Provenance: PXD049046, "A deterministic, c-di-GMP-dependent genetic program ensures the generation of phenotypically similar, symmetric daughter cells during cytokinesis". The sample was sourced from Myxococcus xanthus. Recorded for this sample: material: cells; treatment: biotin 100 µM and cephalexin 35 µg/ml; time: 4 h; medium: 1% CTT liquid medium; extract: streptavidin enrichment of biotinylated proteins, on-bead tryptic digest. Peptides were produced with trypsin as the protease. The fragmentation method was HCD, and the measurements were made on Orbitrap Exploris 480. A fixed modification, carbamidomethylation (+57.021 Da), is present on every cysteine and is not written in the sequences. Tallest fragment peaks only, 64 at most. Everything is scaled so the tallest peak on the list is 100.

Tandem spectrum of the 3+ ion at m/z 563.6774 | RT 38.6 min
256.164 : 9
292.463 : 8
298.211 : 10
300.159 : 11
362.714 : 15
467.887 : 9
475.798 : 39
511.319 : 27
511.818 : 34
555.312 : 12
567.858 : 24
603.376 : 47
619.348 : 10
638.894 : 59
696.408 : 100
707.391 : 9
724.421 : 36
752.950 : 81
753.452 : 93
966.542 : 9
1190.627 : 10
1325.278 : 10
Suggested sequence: ALLDAALALLPAGARPR
ID confidence: 99%
Not ruled out: -
Calculated mass: 1688.0097 Da | Mass error: +0.4 ppm | Matched intensity: 90% | Bonds covered: 8 of 16 | Protein match: Amino acid adenylation domain-containing protein (HNV28_01330, A0A7Y4ID01) | Measured neutral mass: 1688.010 Da | Stretches of unproven order: A1-L2, P11-R17
Fragment annotation: {"256.164": "int. AAL", "298.211": "b3", "362.714": "y7 2+", "475.798": "y9 2+", "511.319": "y10 2+", "511.818": "y10 2+ isotope", "555.312": "b6", "567.858": "y11 2+", "603.376": "y12 2+", "638.894": "y13 2+", "696.408": "y14 2+", "707.391": "y7-NH3", "724.421": "y7", "752.950": "y15 2+", "753.452": "y15 2+ isotope"}